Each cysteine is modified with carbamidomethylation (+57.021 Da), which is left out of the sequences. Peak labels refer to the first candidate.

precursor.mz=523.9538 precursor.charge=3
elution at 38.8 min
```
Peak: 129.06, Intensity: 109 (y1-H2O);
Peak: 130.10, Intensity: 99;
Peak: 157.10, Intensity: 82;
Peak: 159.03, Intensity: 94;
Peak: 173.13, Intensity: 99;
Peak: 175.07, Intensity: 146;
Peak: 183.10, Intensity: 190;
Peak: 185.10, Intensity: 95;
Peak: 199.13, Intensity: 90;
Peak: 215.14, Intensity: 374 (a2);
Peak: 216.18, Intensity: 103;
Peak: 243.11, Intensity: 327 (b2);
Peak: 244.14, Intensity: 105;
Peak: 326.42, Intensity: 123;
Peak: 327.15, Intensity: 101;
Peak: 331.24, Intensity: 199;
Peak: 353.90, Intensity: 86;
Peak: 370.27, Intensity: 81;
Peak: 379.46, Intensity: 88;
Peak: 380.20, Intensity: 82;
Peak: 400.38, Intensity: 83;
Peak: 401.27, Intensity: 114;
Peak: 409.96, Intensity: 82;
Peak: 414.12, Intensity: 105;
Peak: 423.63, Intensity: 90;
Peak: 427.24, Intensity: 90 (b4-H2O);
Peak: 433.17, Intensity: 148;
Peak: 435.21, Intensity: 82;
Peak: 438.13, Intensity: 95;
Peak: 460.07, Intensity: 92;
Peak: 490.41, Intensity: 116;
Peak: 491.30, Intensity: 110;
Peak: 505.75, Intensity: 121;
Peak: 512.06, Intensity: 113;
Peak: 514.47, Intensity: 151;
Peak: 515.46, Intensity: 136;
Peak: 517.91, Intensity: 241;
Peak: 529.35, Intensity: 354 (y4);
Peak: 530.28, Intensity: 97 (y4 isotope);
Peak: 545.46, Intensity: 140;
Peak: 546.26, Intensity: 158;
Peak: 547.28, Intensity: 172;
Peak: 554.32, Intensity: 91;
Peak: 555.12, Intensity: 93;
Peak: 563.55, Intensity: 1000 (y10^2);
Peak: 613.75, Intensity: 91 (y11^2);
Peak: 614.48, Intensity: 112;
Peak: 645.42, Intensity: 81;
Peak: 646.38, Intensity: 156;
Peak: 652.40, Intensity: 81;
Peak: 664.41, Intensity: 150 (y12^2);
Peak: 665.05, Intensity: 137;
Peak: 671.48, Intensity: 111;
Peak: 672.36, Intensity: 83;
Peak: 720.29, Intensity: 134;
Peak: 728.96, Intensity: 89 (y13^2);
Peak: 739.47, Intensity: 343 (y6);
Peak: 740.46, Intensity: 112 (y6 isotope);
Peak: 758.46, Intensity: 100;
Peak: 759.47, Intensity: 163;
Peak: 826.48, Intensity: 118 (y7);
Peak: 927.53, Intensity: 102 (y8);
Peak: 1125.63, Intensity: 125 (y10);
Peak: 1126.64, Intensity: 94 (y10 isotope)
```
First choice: LETTPTTSPLPERK - 99%
Modifications: none
Theoretical neutral mass: 1568.8410 Da
Mass error: -0.9 ppm
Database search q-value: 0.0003
Protein match: Leucine-rich repeat-containing protein 7 (LRRC7, Q96NW7)
Protein's organism: Homo sapiens

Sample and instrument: The sample was sourced from Homo sapiens. Enzymatic digestion was performed using trypsin. Recorded with HCD fragmentation (instrument: Orbitrap Fusion). The fragment scans are low resolution (about ±0.5 m/z).